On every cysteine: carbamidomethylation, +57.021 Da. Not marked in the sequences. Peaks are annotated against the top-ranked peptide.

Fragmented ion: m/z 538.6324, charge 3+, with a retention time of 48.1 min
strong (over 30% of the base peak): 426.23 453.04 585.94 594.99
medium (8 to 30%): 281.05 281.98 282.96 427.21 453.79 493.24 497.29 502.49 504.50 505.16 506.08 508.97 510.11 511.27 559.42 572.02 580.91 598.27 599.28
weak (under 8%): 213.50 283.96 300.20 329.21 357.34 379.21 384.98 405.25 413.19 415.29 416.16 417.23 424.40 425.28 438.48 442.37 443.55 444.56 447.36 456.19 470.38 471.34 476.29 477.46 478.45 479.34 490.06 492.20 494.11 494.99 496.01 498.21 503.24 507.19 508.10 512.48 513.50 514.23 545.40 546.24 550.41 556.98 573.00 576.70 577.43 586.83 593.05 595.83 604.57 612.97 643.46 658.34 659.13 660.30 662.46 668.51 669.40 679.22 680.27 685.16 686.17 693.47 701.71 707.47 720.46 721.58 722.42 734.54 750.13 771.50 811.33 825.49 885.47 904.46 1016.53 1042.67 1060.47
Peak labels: y4 at 426.23, b12²⁺ at 594.99, b12-H2O²⁺ at 585.94, y5 at 497.29, y4+i at 427.21, y6 at 598.27, b11²⁺ at 559.42, b5-H2O at 493.24, b10²⁺ at 508.97, y5+i at 498.21, b4 at 424.40, b7 at 771.50, b6 at 658.34, b9 at 885.47, y3 at 329.21, b10 at 1016.53
First choice: KPVVSFIGGMTAPPGR
Confidence: 99%
PTMs: none | Formula: C73H120N20O19S | Calculated mass: 1612.8759 Da | Share of listed intensity explained: 38% | Bonds covered: 8 of 15 | Observed mass: 1612.875 Da | Order not fixed by the main ion series: K1-V4, S5-F6, P14-R16

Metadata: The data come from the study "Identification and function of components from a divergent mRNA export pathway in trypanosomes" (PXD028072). Species: Trypanosoma cruzi Dm28c. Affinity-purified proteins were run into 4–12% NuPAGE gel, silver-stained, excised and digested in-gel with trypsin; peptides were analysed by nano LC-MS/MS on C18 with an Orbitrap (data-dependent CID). The peptides result from digestion with trypsin. Instrument used: LTQ Orbitrap XL ETD. The fragment scans are low resolution (about ±0.5 m/z).